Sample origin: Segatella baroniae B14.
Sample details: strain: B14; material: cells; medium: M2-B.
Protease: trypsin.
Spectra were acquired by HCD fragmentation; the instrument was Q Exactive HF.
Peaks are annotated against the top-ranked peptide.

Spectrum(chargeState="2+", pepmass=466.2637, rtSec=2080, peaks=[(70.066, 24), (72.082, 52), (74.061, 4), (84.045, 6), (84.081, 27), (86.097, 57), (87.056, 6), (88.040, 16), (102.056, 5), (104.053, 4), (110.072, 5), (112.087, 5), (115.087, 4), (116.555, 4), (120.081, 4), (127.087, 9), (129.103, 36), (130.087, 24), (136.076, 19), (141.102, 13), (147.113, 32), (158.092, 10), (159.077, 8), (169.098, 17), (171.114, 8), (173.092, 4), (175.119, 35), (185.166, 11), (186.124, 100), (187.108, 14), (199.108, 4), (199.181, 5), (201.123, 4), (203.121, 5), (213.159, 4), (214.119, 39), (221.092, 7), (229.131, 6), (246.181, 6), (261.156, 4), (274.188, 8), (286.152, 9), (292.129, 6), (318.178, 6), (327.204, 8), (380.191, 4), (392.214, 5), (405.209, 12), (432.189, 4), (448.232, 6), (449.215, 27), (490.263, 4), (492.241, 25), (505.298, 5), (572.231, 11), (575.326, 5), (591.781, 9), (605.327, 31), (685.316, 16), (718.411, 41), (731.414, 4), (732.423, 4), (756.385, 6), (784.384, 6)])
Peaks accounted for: 147.113 [y1]; 261.156 [y2]; 318.178 [y3]; 405.209 [y4]; 492.241 [y5]; 605.327 [y6]; 718.411 [y7]; 214.119 [b2]; 327.204 [b3]; 129.103 [y1-H2O]; 130.087 [y1-NH3]; 87.056 [a1]; 186.124 [a2]; 185.166 [int. VI-CO]; 201.123 [int. LS]; 213.159 [int. VI]; 72.082 [imm. V]; 84.081 [imm. K-NH3]; 86.097 [imm. L/I]
Top hit: NVILSSGNK
Conf.: high, 99%
PTMs: none
Elemental formula: C39H70N12O14
Calculated monoisotopic mass: 930.5134 Da
Precursor mass error: -0.6 ppm
Bond coverage: 7 of 8
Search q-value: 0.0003
Protein's organism: Segatella baroniae
Observed mass: 930.513 Da
Residues the ladder does not order: N1-V2